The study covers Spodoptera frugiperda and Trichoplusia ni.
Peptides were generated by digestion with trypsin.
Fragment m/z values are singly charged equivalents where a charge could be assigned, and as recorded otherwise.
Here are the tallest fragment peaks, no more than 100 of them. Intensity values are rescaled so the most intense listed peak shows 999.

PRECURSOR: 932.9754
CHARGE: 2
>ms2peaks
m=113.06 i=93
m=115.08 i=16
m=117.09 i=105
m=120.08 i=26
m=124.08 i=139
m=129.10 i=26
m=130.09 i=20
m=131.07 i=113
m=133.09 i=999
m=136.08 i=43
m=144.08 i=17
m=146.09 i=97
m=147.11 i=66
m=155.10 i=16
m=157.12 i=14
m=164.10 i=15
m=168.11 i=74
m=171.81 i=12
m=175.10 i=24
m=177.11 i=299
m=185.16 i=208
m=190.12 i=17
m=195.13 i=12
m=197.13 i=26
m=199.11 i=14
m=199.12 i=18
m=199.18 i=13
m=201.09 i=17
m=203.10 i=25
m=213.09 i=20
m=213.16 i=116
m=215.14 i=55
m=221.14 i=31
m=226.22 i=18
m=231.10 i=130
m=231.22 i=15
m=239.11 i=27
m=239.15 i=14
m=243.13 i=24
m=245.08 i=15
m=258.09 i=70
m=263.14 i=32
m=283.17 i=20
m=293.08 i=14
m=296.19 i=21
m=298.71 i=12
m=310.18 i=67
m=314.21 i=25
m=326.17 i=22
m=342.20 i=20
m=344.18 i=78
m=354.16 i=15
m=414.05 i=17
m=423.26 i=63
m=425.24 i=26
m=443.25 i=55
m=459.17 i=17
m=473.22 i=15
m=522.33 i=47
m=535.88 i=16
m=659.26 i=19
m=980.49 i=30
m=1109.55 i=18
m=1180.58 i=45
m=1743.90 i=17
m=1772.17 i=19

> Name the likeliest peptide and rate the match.
VITELEAEDEDVVLYK (prob. 99%)

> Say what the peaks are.
129.10 [y1-H2O], 130.09 [y1-NH3], 136.08 [Y immonium], 147.11 [y1], 185.16 [a2], 213.16 [b2], 296.19 [b3-H2O], 310.18 [y2], 314.21 [b3], 326.17 [ITE-H2O internal], 344.18 [ITE internal], 423.26 [y3], 425.24 [b4-H2O], 443.25 [b4], 459.17 [DEDV internal], 473.22 [TELE internal], 522.33 [y4], 980.49 [y8], 1109.55 [y9], 1180.58 [y10]

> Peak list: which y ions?
y1, y2, y3, y4, y8, y9 and y10.

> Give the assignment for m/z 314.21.
Ion b3 is the peak at m/z 314.21: the first 3 residues (VIT), charge 1+.

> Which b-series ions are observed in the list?
b2, b3 and b4.

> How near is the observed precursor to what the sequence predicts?
Theoretical m/z = 932.9749, thus error = +0.5 ppm.